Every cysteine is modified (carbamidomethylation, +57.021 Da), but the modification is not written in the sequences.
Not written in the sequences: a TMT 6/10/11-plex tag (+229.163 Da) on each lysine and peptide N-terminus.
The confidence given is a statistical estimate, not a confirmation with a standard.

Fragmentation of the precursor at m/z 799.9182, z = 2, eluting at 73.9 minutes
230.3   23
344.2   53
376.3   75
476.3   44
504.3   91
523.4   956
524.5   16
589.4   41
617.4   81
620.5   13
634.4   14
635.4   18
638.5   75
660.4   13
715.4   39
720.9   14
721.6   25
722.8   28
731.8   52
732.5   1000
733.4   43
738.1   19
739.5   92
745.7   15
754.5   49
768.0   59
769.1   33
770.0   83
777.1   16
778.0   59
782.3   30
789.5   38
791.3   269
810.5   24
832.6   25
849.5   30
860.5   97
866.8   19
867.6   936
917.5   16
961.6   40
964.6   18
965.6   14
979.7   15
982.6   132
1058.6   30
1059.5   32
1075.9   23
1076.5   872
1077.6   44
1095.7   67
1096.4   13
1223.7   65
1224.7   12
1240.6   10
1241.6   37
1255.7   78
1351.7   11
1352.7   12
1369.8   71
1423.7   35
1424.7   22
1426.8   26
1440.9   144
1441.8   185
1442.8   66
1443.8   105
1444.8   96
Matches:
- NCLDGATDFK (0.99)
Modifications: only the fixed ones; Chemical formula: C63[13C]8H113N15[15N]2O22S; Organism: Homo sapiens
Peak labels: 344.2 -> b1, 376.3 -> y1, 476.3 -> a2, 504.3 -> b2, 523.4 -> y2, 524.5 -> y2 iso1, 589.4 -> a3, 617.4 -> b3, 638.5 -> y3, 715.4 -> b4-NH3, 721.6 -> y4-H2O, 732.5 -> b4, 733.4 -> b4 iso1, 739.5 -> y4, 789.5 -> b5, 791.3 -> precursor-H2O^2, 810.5 -> y5, 832.6 -> a6, 849.5 -> y6-H2O, 860.5 -> b6, 867.6 -> y6, 961.6 -> b7, 964.6 -> y7-H2O, 982.6 -> y7, 1058.6 -> b8-H2O, 1059.5 -> b8-NH3, 1076.5 -> b8, 1077.6 -> b8 iso1, 1095.7 -> y8, 1223.7 -> b9, 1224.7 -> b9 iso1, 1255.7 -> y9

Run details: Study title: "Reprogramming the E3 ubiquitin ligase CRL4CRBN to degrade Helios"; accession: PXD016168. Organism of origin: Homo sapiens. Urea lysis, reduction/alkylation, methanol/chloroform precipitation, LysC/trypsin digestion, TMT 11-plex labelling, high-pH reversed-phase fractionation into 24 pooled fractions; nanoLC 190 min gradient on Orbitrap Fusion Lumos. Experimental condition: run type: fraction series; strain: Jurkat; material: cells; health: T-cell acute lymphoblastic leukemia cell line; time: 4 hours; tmt channels: vehicle (DMSO) x3, ALV1 1 µM, ALV2 1 µM; fraction: 21. For digestion, trypsin was used. Instrument used: Orbitrap Fusion Lumos. Fragmentation used: CID. Expect fragment mass errors of up to 0.5 m/z.